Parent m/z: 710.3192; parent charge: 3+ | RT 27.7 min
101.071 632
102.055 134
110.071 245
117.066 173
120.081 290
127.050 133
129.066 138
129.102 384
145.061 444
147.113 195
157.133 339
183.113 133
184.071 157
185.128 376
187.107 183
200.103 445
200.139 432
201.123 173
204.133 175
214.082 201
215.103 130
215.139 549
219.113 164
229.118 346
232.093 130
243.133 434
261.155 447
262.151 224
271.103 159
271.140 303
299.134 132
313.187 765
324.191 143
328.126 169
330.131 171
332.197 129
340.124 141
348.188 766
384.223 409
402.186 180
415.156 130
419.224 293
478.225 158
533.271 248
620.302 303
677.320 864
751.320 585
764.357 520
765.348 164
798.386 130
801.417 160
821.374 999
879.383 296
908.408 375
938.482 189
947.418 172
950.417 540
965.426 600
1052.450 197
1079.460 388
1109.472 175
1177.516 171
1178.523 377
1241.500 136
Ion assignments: {"y1 +K": 147.113, "y2 +G": 204.133, "y3 +G": 261.155, "y4 +S": 348.188, "y5 +A": 419.224, "y6 +N": 533.271, "y7 +S": 620.302, "y8 +G": 677.320, "y9 +S": 764.357, "y10 +G": 821.374, "y11 +S": 908.408, "y12 +G": 965.426, "y13 +S": 1052.450, "y14 +G": 1109.472, "b2 +IA": 185.128, "b3 +Q": 313.187, "b4 +A": 384.223, "y1-H2O": 129.102, "y2-NH3": 187.107, "y10-H2O++": 402.186, "y12-H2O": 947.418, "a2": 157.133, "internal GS-CO": 117.066, "internal GS-H2O": 127.050, "internal GS": 145.061, "internal AQ": 200.103, "internal GSS-H2O": 214.082, "internal AF": 219.113, "internal GSS": 232.093, "internal AQA": 271.140, "immonium Q": 101.071, "immonium F": 120.081}
Likeliest peptide: IAQAFGGGSSGSGSGSGSGSNASGGK [very high, 99%]
Elemental formula: C83H133N29O37
Calculated mass: 2127.9417 Da
Source protein: BcDNA.LD23634 (BcDNA.LD23634, Q9V3Y5)
Species: Drosophila melanogaster
Measured neutral mass: 2127.936 Da
Stretches of unproven order: I1-A2, F5-S12

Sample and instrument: Sample from Drosophila melanogaster. Cleavage enzyme: trypsin. Acquisition: HCD on Q Exactive.